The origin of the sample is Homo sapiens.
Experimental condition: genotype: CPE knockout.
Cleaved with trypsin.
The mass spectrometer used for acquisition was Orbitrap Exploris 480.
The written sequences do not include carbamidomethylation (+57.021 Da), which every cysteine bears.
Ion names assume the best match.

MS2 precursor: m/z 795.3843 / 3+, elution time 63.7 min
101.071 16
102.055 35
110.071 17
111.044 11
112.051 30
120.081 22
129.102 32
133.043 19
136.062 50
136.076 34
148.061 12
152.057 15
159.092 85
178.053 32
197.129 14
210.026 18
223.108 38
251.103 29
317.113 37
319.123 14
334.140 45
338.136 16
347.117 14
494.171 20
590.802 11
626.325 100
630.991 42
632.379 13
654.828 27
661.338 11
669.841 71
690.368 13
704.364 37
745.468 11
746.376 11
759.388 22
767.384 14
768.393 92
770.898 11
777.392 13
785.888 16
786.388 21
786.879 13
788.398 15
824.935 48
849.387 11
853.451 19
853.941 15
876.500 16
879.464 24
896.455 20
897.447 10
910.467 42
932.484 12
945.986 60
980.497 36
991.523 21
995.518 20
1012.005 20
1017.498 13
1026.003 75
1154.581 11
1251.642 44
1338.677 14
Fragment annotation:
ion	m/z
y1	148.061
y2	334.140
y3	494.171
b6	759.388
b7	896.455
b8	995.518
b10^2	590.802
b11	1251.642
b11^2	626.325
b12^2	654.828
b13^2	704.364
b14^2	768.393
b15^2	824.935
b16^2	853.451
b17^2	910.467
b18^2	945.986
b19^2	1026.003
b19-NH3^2	1017.498
int. CW-CO	319.123
int. CW	347.117
immonium Q	101.071
immonium E	102.055
immonium H	110.071
immonium C(cam)	133.043
immonium W	159.092
Proposed sequence: RECISIHVGQAGVQIGNACWE
Assignment confidence: high
Other possibilities: none in contention
Chemical formula: C100H158N32O32S2 | Theoretical neutral mass: 2383.1161 Da | Share of listed intensity explained: 52% | Termini: one end was not made by the enzyme | Residues whose order the peaks leave open: R1-I6, G9-Q10